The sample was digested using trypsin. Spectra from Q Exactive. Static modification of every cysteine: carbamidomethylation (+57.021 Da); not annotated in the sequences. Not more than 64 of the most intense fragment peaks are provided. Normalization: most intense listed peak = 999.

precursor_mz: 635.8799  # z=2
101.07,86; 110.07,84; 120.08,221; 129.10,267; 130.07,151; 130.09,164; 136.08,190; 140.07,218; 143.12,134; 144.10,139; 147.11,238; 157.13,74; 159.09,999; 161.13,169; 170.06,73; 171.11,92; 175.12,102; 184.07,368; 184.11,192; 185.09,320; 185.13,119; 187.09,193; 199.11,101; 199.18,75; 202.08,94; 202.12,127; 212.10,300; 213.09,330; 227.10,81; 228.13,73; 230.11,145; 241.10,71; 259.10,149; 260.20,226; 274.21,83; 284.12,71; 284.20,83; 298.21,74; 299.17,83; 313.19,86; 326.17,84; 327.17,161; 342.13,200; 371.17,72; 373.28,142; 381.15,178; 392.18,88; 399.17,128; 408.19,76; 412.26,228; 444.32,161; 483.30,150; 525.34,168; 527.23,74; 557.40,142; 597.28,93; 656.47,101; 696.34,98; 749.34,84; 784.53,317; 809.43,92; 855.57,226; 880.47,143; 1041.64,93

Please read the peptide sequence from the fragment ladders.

Precursor m/z 635.8799, charge 2+, neutral mass 1269.745 Da.

Beginning at water plus a proton (19.018), read the y ions from the C-terminus:
y1 147.11: +128.09 = K
y2 260.20: +113.09 = L/I
y3 373.28: +113.08 = L/I
y4 444.32: +71.04 = A
y5 557.40: +113.08 = L/I
y6 656.47: +99.07 = V
y? 784.53: +128.06 = a gap that may be Q, or A + G (this step gives no order)
y? 855.57: +71.04 = A
y? 1041.64: +186.07 = W
What is left from the last y ion to MH+: 229.11 = a gap that may be Q + T (this step gives no order)

Combined: <gap 229.11>WA<gap 128.06>VLALLK. These steps give only the mass of each gap. Mass does not tell L from I, so L stands for either.

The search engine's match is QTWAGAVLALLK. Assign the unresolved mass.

229.11 = QT (calculated 229.106)
128.06 = GA (calculated 128.059)
Whole peptide: calculated 1269.745 Da, measured 1269.745.

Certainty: secure
Assigned peaks:
147.11: y1+
260.20: y2+
373.28: y3+
444.32: y4+
557.40: y5+
656.47: y6+
784.53: y8+
855.57: y9+
1041.64: y10+
230.11: b2+
129.10: y1-H2O+
130.09: y1-NH3+
212.10: b2-H2O+
213.09: b2-NH3+
399.17: b3-NH3+
527.23: b5-NH3+
597.28: b6-H2O+
696.34: b7-H2O+
809.43: b8-H2O+
880.47: b9-H2O+
101.07: a1+
202.12: a2+
143.12: int(AV-CO)
157.13: int(LA-CO)
171.11: int(AV)
185.13: int(LA)
228.13: int(GAV)
284.20: int(AVL)
298.21: int(LAL)
299.17: int(AGAV)
159.09: imm(W)